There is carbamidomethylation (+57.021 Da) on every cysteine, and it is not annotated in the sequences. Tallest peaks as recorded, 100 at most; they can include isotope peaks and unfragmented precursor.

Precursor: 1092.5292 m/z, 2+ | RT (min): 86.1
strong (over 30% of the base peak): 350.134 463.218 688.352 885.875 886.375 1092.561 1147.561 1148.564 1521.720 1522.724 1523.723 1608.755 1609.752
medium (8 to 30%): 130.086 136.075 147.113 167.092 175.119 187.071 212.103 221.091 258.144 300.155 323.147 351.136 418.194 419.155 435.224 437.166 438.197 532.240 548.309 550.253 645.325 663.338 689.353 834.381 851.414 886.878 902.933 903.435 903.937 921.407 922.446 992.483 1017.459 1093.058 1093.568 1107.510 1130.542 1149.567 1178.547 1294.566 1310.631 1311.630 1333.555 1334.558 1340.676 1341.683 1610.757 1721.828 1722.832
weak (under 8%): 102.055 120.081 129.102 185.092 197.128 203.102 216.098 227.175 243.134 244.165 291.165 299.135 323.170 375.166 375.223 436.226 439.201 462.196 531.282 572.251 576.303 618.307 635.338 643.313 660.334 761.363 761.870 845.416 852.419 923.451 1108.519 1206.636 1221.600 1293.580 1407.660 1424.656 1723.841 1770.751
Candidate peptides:
1. YGEILSPNYPQAYPSEVEK | 0.99
Formula: C100H146N22O33 | Calculated monoisotopic mass: 2183.0423 Da | Precursor mass error: +0.7 ppm | Source protein: Complement C1s subcomponent (C1S, P09871) | Location: 20-38 | Species: Homo sapiens | Residues whose order the peaks leave open: Y1-G2, P10-Q11, P14-E16, V17-E18
Peaks accounted for: 102.055 -> Imm-E, 129.102 -> y1-H2O, 130.086 -> y1-NH3, 136.075 -> Imm-Y, 147.113 -> y1, 185.092 -> internal SP, 187.071 -> internal GE, 212.103 -> internal PN, 221.091 -> b2, 227.175 -> internal IL, 243.134 -> internal EI, 258.144 -> y2-H2O, 299.135 -> internal SPN, 300.155 -> internal GEI, 350.134 -> b3, 351.136 -> b3 iso1, 375.166 -> internal PNY, 375.223 -> y3, 435.224 -> a4, 436.226 -> a4 iso1, 462.196 -> internal SPNY, 463.218 -> b4, 548.309 -> a5, 576.303 -> b5, 635.338 -> a6, 645.325 -> b6-H2O, 663.338 -> b6, 688.352 -> y6, 689.353 -> y6 iso1, 761.363 -> y13++, 761.870 -> y13++ iso1, 834.381 -> y7-NH3, 851.414 -> y7, 852.419 -> y7 iso1, 922.446 -> y8, 923.451 -> y8 iso1, 1130.542 -> y10-NH3, 1147.561 -> y10, 1148.564 -> y10 iso1, 1149.567 -> y10 iso2, 1310.631 -> y11, 1311.630 -> y11 iso1, 1424.656 -> y12, 1521.720 -> y13, 1522.724 -> y13 iso1, 1523.723 -> y13 iso2, 1608.755 -> y14, 1609.752 -> y14 iso1, 1610.757 -> y14 iso2, 1721.828 -> y15, 1722.832 -> y15 iso1, 1723.841 -> y15 iso2

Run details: In terms of species, the sample is from Homo sapiens. Conditions of this sample: extract: depleted plasma, basic reversed-phase peptide fraction; fraction: 8. Spectra were acquired by HCD fragmentation.